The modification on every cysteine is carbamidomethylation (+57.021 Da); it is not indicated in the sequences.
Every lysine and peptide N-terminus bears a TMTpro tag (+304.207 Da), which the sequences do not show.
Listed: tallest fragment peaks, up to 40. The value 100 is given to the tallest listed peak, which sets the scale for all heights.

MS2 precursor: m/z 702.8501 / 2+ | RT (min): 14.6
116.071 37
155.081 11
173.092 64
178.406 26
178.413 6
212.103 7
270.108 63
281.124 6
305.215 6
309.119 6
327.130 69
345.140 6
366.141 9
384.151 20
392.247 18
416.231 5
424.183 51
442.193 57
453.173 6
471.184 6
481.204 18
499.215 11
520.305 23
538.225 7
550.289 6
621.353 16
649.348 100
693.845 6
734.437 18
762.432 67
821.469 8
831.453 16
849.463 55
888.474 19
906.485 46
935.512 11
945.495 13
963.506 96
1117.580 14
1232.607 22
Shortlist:
#1 SQELSGGPGDGP | almost certain
Modified residues: only the fixed ones
Theoretical neutral mass: 1403.6853 Da
Precursor mass error: +0.2 ppm
Cleavages seen: 11 of 11
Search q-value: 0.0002
Source protein: Transcription intermediary factor 1-beta (TRIM28, Q13263)
Location: 824-835
Neutral mass: 1403.686 Da
Termini: one end was not made by the enzyme
Annotated peaks: 116.071 = y1; 155.081 = y2-H2O; 173.092 = y2; 212.103 = int GGP; 270.108 = y3-H2O; 305.215 = tag ion; 327.130 = y4-H2O; 345.140 = y4; 392.247 = b1; 424.183 = y5-H2O; 442.193 = y5; 481.204 = y6-H2O; 499.215 = y6; 520.305 = b2; 538.225 = y7-H2O; 621.353 = a3; 649.348 = b3; 693.845 = precursor-H2O²⁺; 734.437 = a4; 762.432 = b4; 821.469 = a5; 831.453 = b5-H2O; 849.463 = b5; 888.474 = b6-H2O; 906.485 = b6; 935.512 = a7; 945.495 = b7-H2O; 963.506 = b7; 1117.580 = b9; 1232.607 = b10

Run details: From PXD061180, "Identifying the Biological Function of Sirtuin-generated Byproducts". Derived from Homo sapiens. Sample conditions: strain: HCT116; material: cell lysate; extract: soluble fraction after 48-58 °C heat gradient; multiplexed treatments: water control, O-acetyl-ADP-ribose, ADP-ribose, nicotinamide, NAD, AMP (1 mM each). The protease used was trypsin. Recorded with HCD fragmentation (instrument: Orbitrap Fusion Lumos).